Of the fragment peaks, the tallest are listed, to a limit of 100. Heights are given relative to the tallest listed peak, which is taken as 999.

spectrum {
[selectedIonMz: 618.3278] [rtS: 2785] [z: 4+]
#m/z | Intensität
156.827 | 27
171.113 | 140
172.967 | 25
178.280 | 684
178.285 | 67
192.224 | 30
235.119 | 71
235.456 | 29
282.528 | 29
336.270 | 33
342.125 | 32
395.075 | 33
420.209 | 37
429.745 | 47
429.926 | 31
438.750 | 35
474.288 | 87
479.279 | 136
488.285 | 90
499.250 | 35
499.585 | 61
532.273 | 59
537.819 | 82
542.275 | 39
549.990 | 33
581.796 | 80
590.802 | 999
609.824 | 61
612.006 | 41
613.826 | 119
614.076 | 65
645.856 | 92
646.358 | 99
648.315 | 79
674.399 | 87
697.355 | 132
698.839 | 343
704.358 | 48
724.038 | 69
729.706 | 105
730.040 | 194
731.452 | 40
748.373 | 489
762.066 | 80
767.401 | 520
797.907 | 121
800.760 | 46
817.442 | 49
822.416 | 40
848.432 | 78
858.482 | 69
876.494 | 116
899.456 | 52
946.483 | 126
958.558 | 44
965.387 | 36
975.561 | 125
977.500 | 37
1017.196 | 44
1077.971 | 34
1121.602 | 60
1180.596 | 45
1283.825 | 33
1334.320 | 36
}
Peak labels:
| m/z | ion |
|---|---|
| 420.209 | y4 |
| 704.358 | y7 +ANV |
| 817.442 | y8 +I |
| 946.483 | y9 +E |
| 542.275 | y10 2+ +H |
| 1180.596 | y11 +P |
| 590.802 | y11 2+ |
| 648.315 | y12 2+ +D |
| 698.839 | y13 2+ +T |
| 748.373 | y14 2+ +V |
| 499.250 | y14 3+ |
| 797.907 | y15 2+ +V |
| 532.273 | y15 3+ |
| 848.432 | y16 2+ +T |
| 697.355 | y20 3+ |
| 729.706 | y21 3+ +P |
| 767.401 | y22 3+ +L |
| 171.113 | b2 +AV |
| 674.399 | b7 |
| 876.494 | b9 +TT |
| 438.750 | b9 2+ |
| 975.561 | b10 +V |
| 488.285 | b10 2+ |
| 537.819 | b11 2+ +V |
| 645.856 | b13 2+ +TD |
| 581.796 | y11-H2O 2+ |
| 858.482 | b9-H2O |
| 429.745 | b9-H2O 2+ |
| 479.279 | b10-H2O 2+ |
| 613.826 | p-H2O 4+ |
| 614.076 | p-NH3 4+ |
| 235.119 | internal-PH |
| 499.585 | y14 3+ isotope |
| 646.358 | b13 2+ isotope |
| 730.040 | y21 3+ isotope |
Matches:
#1 AVLPHGVTTVVTDPHEIANVSGEK, probability 0.99
Mods: none | Share of listed intensity explained: 73% | Protein match: Adenine deaminase (adeC, P39761) | Organism: Bacillus subtilis | Order not fixed by the main ion series: A1-V2, H5-V7, A18-V20, S21-K24

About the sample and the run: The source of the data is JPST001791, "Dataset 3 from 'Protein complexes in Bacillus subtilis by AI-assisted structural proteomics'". Species: Bacillus subtilis subsp. subtilis str. 168. In-cell crosslinking mass spectrometry with the cleavable crosslinker DSSO was used to map protein-protein interactions in Bacillus subtilis. For this dataset the soluble proteome of crosslinked cells was separated by protein size exclusion chromatography into pools, each digested, with crosslinked peptides enriched and fractionated by cation exchange and peptide size exclusion chromatography before LC-MS; results were used to validate AlphaFold-Multimer models. Protease for the digest: trypsin. Mass spectrometer used: Orbitrap Fusion Lumos.